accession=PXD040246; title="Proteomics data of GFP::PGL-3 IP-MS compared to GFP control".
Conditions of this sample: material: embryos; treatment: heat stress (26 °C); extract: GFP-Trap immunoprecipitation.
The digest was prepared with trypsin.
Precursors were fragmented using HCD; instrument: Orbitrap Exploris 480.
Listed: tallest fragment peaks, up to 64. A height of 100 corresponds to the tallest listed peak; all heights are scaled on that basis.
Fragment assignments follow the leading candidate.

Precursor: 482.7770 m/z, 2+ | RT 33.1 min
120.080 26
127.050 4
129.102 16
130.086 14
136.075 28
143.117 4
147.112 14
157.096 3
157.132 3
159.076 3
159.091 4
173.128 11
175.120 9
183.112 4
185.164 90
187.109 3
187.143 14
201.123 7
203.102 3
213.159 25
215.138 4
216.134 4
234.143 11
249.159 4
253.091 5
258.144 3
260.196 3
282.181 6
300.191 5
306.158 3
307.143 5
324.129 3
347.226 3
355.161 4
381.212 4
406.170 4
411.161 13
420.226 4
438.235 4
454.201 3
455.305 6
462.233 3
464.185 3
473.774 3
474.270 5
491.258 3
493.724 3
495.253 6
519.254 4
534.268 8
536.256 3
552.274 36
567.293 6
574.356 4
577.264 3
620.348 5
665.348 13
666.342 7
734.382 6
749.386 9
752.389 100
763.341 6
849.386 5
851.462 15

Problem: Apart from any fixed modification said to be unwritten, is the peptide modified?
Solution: No modification to report.

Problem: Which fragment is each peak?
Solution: 120.08 [imm F]; 129.10 [y1-H2O]; 130.09 [y1-NH3]; 147.11 [y1]; 173.13 [int(SL-CO)]; 183.11 [int(SL-H2O)]; 185.16 [a2]; 201.12 [int(SL)]; 213.16 [b2]; 216.13 [y2-H2O]; 234.14 [y2]; 258.14 [int(SLG)]; 282.18 [b3-H2O]; 300.19 [b3]; 381.21 [y3]; 420.23 [y4-H2O]; 438.24 [y4]; 473.77 [p-H2O^2+]; 495.25 [y5]; 534.27 [y6-H2O]; 552.27 [y6]; 734.38 [y8-H2O]; 752.39 [y8]; 851.46 [y9]

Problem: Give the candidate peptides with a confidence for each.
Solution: IVSLGGGFSK, probability 0.99